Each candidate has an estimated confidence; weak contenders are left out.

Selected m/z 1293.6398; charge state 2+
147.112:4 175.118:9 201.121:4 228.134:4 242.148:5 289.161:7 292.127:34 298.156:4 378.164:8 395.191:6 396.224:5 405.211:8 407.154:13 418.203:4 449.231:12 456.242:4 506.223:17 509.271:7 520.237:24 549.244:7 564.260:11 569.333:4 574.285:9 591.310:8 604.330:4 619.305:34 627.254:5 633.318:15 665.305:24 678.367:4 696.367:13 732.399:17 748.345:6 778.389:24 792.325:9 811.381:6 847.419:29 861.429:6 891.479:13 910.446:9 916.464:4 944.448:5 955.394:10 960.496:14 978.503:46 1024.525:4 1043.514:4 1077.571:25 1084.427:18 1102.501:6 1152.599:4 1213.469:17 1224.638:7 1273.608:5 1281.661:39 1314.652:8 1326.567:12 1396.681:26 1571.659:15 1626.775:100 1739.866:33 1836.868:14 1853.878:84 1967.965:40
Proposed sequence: VDYQLIDITEDGFVSLLTDSGGTK 99%
PTMs: none
Elemental formula: C114H180N26O42
Calculated monoisotopic mass: 2585.2748 Da
Mass error: -3.8 ppm
Bond coverage: 16 of 23
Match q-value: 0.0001
Matched peaks:
1626.775,y16
978.503,y10
1967.965,y19
1281.661,y13
619.305,b5
292.127,internal-YQ
1739.866,y17
847.419,b7
1396.681,y14
1077.571,y11
520.237,internal-DYQL
665.305,y7
778.389,y8
506.223,b4
1836.868,y18-18
960.496,b8
407.154,internal-DYQ
891.479,y9
449.231,y5
564.260,y6
591.310,a5
378.164,b3
405.211,internal-YQL
1224.638,y12
861.429,y17-18(2+)
242.148,internal-QL
201.121,internal-SL
147.112,y1

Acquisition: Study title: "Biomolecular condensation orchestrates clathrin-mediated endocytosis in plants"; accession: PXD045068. Sample origin: Arabidopsis thaliana. Recorded for this sample: strain: PSB-D; material: cell suspension culture. For digestion, trypsin was used. Acquisition was done on Q Exactive.